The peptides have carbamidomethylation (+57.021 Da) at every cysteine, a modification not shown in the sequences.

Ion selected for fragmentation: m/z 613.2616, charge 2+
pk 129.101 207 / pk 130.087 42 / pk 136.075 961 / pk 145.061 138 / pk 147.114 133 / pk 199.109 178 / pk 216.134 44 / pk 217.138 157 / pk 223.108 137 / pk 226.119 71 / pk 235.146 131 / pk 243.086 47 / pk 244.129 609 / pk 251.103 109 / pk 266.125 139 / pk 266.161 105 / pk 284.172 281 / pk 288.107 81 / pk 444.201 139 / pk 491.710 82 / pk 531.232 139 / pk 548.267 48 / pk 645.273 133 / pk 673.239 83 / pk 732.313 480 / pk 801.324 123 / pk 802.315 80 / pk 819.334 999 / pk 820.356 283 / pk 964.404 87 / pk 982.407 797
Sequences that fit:
1) SGVYSSNSCHK: 90%
Cleavages seen: 9 of 10
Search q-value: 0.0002
Organism: Rattus norvegicus
Precursor neutral mass: 1224.509 Da
Peak labels: 129.101: y1-H2O, 130.087: y1-NH3, 136.075: Y immonium, 145.061: b2, 147.114: y1, 216.134: a3, 223.108: int YS-CO, 226.119: b3-H2O, 244.129: b3, 251.103: int YS, 266.161: y2-H2O, 284.172: y2, 444.201: y3, 491.710: y8++, 531.232: y4, 645.273: y5, 732.313: y6, 801.324: y7-H2O, 802.315: y7-NH3, 819.334: y7, 964.404: y8-H2O, 982.407: y8

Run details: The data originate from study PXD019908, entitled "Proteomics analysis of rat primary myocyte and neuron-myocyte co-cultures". The sample is from Rattus norvegicus. Sample conditions: material: neonatal cardiomyocyte and sympathetic neuron co-culture cells; treatment: co-culture with sympathetic stellate neurons. Peptides were produced with trypsin as the protease. Acquisition was done on Q Exactive.